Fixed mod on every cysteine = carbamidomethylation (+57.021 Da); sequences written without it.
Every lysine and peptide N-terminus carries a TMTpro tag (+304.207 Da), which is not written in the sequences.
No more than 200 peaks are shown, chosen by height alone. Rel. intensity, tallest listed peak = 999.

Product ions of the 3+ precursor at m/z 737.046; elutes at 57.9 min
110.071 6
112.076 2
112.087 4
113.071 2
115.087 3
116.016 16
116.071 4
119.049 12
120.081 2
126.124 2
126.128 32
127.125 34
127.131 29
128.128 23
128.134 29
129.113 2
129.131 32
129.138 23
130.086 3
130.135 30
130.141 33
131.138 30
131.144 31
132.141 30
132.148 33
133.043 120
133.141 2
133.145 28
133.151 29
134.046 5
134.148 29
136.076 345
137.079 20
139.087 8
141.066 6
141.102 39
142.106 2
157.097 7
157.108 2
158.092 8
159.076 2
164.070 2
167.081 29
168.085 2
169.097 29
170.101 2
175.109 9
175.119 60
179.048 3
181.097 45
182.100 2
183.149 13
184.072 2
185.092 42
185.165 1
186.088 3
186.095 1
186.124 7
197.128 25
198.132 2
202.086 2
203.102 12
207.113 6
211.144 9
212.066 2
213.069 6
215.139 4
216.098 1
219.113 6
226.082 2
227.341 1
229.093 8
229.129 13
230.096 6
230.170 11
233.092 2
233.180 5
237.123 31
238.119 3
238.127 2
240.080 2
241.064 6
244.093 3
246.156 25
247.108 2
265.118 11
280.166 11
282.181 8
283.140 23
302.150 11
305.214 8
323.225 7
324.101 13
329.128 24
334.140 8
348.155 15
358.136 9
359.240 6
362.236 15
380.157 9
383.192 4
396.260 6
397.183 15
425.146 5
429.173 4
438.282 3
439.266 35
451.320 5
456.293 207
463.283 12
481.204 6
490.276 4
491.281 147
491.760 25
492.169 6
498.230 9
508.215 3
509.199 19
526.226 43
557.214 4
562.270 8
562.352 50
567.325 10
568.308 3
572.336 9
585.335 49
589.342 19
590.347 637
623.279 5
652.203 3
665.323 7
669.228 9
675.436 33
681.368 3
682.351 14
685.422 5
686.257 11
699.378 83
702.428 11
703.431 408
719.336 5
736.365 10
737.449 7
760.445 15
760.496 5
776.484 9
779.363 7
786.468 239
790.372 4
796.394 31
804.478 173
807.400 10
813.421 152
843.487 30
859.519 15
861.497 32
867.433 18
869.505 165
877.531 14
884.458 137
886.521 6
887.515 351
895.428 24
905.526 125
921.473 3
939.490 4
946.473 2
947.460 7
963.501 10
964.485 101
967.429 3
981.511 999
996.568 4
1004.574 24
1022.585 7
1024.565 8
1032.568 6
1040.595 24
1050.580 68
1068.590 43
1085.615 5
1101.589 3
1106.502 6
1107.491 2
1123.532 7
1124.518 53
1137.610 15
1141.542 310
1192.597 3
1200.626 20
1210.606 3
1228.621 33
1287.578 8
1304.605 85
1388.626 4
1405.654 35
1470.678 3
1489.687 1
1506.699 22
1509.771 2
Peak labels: 175.119 [y1] | 246.156 [y2] | 359.240 [y3] | 456.293 [y4] | 585.335 [y5] | 699.378 [y6] | 813.421 [y7] | 884.458 [y8] | 981.511 [y9] | 1141.542 [y10] | 1304.605 [y11] | 1405.654 [y12] | 1506.699 [y13] | 362.236 [b1] | 491.281 [b2] | 590.347 [b3] | 703.431 [b4] | 804.478 [b5] | 905.526 [b6] | 1068.590 [b7] | 1228.621 [b8] | 157.108 [y1-H2O] | 158.092 [y1-NH3] | 229.129 [y2-NH3] | 438.282 [y4-H2O] | 439.266 [y4-NH3] | 567.325 [y5-H2O] | 568.308 [y5-NH3] | 681.368 [y6-H2O] | 682.351 [y6-NH3] | 796.394 [y7-NH3] | 867.433 [y8-NH3] | 963.501 [y9-H2O] | 964.485 [y9-NH3] | 1123.532 [y10-H2O] | 1124.518 [y10-NH3] | 562.270 [y10-H2O++] | 1287.578 [y11-NH3] | 1388.626 [y12-NH3] | 572.336 [b3-H2O] | 685.422 [b4-H2O] | 786.468 [b5-H2O] | 887.515 [b6-H2O] | 1050.580 [b7-H2O] | 1210.606 [b8-H2O] | 463.283 [a2] | 562.352 [a3] | 675.436 [a4] | 776.484 [a5] | 877.531 [a6] | 1040.595 [a7] | 1200.626 [a8] | 141.102 [internal PA-CO] | 169.097 [internal PA] | 175.109 [internal TT-CO] | 183.149 [internal PI-CO] | 185.092 [internal TT-H2O] | 186.088 [internal AN] | 197.128 [internal IT-H2O] | 203.102 [internal TT] | 211.144 [internal PI] | 215.139 [internal IT] | 216.098 [internal NE-CO] | 226.082 [internal NE-H2O] | 229.093 [internal NN] | 237.123 [internal TY-CO] | 244.093 [internal NE] | 247.108 [internal TY-H2O] | 265.118 [internal TY] | 282.181 [internal PIA] | 283.140 [internal PAN] | 324.101 [internal YC] | 329.128 [internal CPA] | 358.136 [internal NNE] | 397.183 [internal PANN] | 425.146 [internal TYC] | 429.173 [internal ANNE] | 526.226 [internal PANNE] | 623.279 [internal PANNEP] | 112.087 [imm. R-NH3] | 129.113 [imm. R] | 133.043 [imm. C(cam)] | 136.076 [imm. Y] | 305.214 [tag ion] | 126.124 [tag reporter] | 126.128 [tag reporter] | 127.125 [tag reporter] | 127.131 [tag reporter] | 128.128 [tag reporter] | 128.134 [tag reporter] | 129.131 [tag reporter] | 129.138 [tag reporter] | 130.135 [tag reporter] | 130.141 [tag reporter] | 131.138 [tag reporter] | 131.144 [tag reporter] | 132.141 [tag reporter] | 132.148 [tag reporter] | 133.141 [tag reporter] | 133.145 [tag reporter] | 133.151 [tag reporter] | 134.148 [tag reporter] | 137.079 [imm. Y isotope] | 142.106 [internal PA-CO isotope] | 170.101 [internal PA isotope] | 186.095 [internal TT-H2O isotope] | 198.132 [internal IT-H2O isotope] | 238.127 [internal TY-CO isotope]
Top hit: GEVITTYCPANNEPIAR
Assignment confidence: 99%
Mods: only the fixed ones
Formula: C89[13C]7H154N24[15N]2O31S
Explained intensity: 88%
Bonds covered: 16 of 16
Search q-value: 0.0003
Precursor neutral mass: 2208.116 Da
Residues whose order the peaks leave open: none

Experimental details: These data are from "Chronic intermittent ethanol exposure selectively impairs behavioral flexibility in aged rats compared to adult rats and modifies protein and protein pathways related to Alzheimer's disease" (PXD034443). Sampled organism(s): Rattus norvegicus. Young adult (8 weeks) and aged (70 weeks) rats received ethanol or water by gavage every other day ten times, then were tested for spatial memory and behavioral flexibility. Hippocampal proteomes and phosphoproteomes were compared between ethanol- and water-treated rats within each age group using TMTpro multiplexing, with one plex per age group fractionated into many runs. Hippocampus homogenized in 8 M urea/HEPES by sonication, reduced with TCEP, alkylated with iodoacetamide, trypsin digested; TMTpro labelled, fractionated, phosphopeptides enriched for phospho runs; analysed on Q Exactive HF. The digest was prepared with trypsin. What were the spectra measured on? Q Exactive HF.